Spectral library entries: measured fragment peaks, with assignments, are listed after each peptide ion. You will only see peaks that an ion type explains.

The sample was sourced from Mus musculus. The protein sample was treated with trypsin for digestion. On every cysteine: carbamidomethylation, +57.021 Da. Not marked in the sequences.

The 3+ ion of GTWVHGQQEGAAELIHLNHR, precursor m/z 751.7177
327.146 0.022 <b3-H2O>;
512.229 0.026 <b9^2>;
539.295 0.019 <y4>;
540.740 0.028 <b10^2>;
567.254 0.020 <b11-H2O^2>;
576.259 0.019 <b11^2>;
581.280 0.051 <b5>;
638.291 0.026 <b6>;
659.333 0.051 <y5-NH3>;
676.300 0.022 <b13^2>;
676.359 0.121 <y5>;
732.843 0.030 <b14^2>;
789.443 0.041 <y6>;
836.925 0.069 <y15^2>;
902.531 0.078 <y7>;
1023.465 0.028 <b9>;
1809.899 0.180 <y16>;
2253.118 1.000 <p>
ID confidence: probable